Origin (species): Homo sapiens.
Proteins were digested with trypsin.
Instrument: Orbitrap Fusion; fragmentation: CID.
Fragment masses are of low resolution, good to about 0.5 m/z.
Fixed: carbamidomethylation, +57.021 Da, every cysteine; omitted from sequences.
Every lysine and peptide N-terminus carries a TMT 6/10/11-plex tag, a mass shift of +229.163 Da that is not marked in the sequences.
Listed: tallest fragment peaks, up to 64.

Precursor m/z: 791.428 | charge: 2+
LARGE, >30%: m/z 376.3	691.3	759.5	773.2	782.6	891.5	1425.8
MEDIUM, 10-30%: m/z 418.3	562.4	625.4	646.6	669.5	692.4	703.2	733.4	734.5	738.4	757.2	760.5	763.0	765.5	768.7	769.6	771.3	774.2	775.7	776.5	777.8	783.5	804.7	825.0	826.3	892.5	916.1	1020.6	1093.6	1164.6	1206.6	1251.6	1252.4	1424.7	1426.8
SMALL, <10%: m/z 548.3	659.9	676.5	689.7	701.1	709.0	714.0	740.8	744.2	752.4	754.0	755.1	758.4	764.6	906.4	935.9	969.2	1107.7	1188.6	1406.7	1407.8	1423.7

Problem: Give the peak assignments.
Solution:
m/z 376.3: y1
m/z 562.4: y3
m/z 676.5: y4
m/z 804.7: y5
m/z 891.5: y6
m/z 1093.6: y8
m/z 1164.6: y9
m/z 1251.6: y10
m/z 418.3: b2
m/z 691.3: b5
m/z 906.4: b7
m/z 1020.6: b8
m/z 1206.6: b10
m/z 1188.6: b10-H2O
m/z 548.3: a4
m/z 782.6: prec-H2O²⁺
m/z 692.4: b5+i
m/z 892.5: y6+i

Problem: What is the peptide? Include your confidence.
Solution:
1) TSASDSQNSVK [99%]

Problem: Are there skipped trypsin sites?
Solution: None were missed.

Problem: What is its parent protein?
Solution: DNA excision repair protein ERCC-5 (ERCC5, P28715), residues 1124 to 1134.

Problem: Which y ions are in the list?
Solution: y1, y3, y4, y5, y6, y8, y9 and y10.